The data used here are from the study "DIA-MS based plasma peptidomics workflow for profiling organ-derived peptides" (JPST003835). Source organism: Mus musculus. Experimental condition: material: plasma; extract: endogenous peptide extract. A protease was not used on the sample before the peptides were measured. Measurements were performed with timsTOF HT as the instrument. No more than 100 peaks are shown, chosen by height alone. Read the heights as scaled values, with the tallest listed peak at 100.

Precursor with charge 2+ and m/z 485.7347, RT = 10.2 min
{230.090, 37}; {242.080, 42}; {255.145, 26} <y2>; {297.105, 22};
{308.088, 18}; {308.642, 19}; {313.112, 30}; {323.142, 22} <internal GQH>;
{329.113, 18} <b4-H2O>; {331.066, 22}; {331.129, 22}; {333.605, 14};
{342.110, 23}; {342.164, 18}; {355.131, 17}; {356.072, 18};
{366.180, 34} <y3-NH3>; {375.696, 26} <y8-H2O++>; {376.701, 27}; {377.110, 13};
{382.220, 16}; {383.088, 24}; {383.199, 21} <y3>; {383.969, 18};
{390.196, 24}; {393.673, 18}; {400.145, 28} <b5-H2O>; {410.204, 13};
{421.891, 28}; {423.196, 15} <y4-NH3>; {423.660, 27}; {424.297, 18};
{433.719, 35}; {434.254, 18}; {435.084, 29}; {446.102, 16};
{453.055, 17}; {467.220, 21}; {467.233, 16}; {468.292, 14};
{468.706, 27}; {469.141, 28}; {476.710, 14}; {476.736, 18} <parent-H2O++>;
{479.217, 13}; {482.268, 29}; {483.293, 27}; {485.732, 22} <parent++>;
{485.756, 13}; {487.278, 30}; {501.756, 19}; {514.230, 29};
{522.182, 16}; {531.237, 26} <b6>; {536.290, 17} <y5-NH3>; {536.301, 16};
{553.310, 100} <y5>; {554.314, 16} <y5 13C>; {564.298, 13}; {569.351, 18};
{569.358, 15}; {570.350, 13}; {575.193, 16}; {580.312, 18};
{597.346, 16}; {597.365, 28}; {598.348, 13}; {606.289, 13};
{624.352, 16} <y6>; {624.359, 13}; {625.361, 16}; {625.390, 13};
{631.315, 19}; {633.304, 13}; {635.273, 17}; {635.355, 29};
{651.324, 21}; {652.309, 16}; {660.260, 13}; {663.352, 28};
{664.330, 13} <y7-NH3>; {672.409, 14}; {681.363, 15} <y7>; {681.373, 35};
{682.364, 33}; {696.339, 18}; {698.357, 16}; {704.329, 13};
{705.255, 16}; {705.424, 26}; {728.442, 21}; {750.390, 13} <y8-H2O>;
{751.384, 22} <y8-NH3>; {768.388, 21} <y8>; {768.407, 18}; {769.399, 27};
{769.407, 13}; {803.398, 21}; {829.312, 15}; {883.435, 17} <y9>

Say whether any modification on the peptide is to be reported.
No, none to report.

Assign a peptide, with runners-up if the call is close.
SDSGALGQHV
ID confidence: high